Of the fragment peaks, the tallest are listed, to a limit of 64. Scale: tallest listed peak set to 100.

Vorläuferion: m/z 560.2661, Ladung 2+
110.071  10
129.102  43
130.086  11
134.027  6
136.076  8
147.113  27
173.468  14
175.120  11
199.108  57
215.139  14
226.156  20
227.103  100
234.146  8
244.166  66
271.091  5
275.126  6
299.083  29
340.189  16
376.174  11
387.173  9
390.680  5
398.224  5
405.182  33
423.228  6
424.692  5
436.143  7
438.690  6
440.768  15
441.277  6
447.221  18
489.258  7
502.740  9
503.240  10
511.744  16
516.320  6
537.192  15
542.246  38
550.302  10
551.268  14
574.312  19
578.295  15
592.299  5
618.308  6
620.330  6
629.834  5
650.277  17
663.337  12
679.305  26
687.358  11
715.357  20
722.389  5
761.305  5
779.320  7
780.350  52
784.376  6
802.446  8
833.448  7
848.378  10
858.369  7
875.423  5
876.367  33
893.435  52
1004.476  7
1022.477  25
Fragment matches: 227.10 (b2) | 244.17 (y2) | 199.11 (a2) | 780.35 (y6) | 893.44 (y7) | 129.10 (y1-H2O) | 542.25 (y4) | 405.18 (y3) | 876.37 (b7) | 299.08 (internal HC[Carboxymethyl]) | 147.11 (y1) | 679.31 (y5) | 1022.48 (y8) | 226.16 (y2-H2O) | 715.36 (b6) | 447.22 (y7^2+) | 511.74 (y8^2+) | 340.19 (b3) | 537.19 (internal THHC[Carboxymethyl]) | 578.30 (b5) | 215.14 (internal IT) | 551.27 (parent-H2O^2+) | 130.09 (y1-NH3) | 687.36 (a6) | 376.17 (internal THH) | 110.07 (imm H) | 503.24 (y8-H2O^2+ 13C) | 550.30 (a5) | 848.38 (a7) | 502.74 (y8-H2O^2+) | 387.17 (y3-H2O) | 436.14 (internal HHC[Carboxymethyl]) | 858.37 (b7-H2O) | 1004.48 (y8-H2O) | 489.26 (internal ITHH) | 438.69 (b7^2+) | 275.13 (internal HH) | 423.23 (b4-H2O) | 875.42 (y7-H2O) | 390.68 (y6^2+)
Peptide matches: {"PEITHHC[Carboxymethyl]PK": "almost certain, 99%"}
Modified residues: carboxymethylation on C7
Chemical formula: C48H74N14O15S
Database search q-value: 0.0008
Protein: Cell division control protein 42 homolog (CDC42, P60953)
Residues: 99-107
Protein's organism: Homo sapiens
Observed mass: 1118.518 Da
Specificity: one end was not made by the enzyme

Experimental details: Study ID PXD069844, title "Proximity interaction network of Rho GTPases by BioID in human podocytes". Species sampled: Homo sapiens. BioID proximity labelling in immortalized human podocytes with BirA-tagged RhoA, Rac1 and Cdc42 baits. Baits cover wild-type, nucleotide-free and constitutively active forms to map interactors of each nucleotide state. Recorded for this sample: material: immortalized podocytes, streptavidin pulldown; treatment: BioID bait Cdc42; genotype: wild type. Proteins were cut into peptides with trypsin. The experiment used Orbitrap Fusion as its mass spectrometer.